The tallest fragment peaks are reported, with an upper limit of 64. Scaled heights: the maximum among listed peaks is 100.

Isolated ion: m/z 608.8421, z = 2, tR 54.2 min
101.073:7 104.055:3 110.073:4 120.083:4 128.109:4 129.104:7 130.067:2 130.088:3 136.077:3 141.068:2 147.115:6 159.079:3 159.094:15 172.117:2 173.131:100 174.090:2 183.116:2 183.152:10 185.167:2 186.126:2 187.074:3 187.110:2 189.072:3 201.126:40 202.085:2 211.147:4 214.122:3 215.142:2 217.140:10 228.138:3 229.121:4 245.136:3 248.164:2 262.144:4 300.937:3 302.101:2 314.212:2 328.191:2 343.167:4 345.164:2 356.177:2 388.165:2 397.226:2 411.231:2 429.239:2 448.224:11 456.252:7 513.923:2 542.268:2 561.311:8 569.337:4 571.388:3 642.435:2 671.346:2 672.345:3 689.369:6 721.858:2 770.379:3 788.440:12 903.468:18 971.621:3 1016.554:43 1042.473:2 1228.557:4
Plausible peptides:
1. TVLDVQLWDK | 99%
PTMs: none | Formula: C56H89N13O17 | Monoisotopic mass: 1215.6499 Da | Mass error: +16.2 ppm | Matched intensity: 72% | Bonds covered: 8 of 9 | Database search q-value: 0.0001
Marked peaks: y1 = 147.115, y2 = 262.144, y3 = 448.224, y4 = 561.311, y5 = 689.369, y6 = 788.440, y7 = 903.468, y8 = 1016.554, b2 = 201.126, b3 = 314.212, b4 = 429.239, y1-H2O = 129.104, y1-NH3 = 130.088, y5-NH3 = 672.345, b2-H2O = 183.116, b4-H2O = 411.231, a2 = 173.131, int(VQ) = 228.138, int(LD) = 229.121, int(VLD) = 328.191, int(DVQ) = 343.167, int(LDVQ) = 456.252, Imm-Q = 101.073, Imm-W = 159.094

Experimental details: Sample details: material: bacterial cells; medium: meat simulation medium; time: exponential growth phase. The peptides result from digestion with trypsin. MS/MS on Q Exactive HF-X, fragmentation by HCD.